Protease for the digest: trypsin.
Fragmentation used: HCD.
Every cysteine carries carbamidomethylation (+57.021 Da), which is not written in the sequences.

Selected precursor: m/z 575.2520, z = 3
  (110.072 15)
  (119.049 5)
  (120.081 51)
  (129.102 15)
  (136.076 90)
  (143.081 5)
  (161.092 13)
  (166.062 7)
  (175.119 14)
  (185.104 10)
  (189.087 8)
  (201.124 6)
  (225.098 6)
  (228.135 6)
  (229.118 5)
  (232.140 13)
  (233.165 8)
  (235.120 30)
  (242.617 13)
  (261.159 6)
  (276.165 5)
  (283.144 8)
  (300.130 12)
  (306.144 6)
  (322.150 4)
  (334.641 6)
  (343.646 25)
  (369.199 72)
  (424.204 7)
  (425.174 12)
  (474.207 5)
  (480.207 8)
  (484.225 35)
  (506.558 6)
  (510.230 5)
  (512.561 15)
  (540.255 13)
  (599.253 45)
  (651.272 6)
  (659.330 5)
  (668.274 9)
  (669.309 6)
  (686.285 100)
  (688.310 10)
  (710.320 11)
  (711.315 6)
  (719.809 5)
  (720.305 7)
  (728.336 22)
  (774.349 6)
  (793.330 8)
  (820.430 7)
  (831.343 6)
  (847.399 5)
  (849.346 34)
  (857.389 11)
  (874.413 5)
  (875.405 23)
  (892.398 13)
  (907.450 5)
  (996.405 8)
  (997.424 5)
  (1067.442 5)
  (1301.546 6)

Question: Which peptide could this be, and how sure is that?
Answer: TSPHSFAFYSDDHGR
Estimated probability: 0.99

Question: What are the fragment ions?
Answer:
175.119	y1
232.140	y2
369.199	y3
185.104	y3(2+)
484.225	y4
242.617	y4(2+)
599.253	y5
300.130	y5(2+)
686.285	y6
343.646	y6(2+)
849.346	y7
425.174	y7(2+)
1301.546	y11
719.809	y12(2+)
480.207	y12(3+)
512.561	y13(3+)
189.087	b2
510.230	b5
728.336	b7
875.405	b8
668.274	y6-18
334.641	y6-18(2+)
831.343	y7-18
710.320	b7-18
857.389	b8-18
161.092	a2
225.098	int. HS
235.120	int. PH
306.144	int. SFA
322.150	int. SPH
540.255	int. PHSFA
110.072	immonium H
120.081	immonium F
136.076	immonium Y
720.305	y12(2+) M+1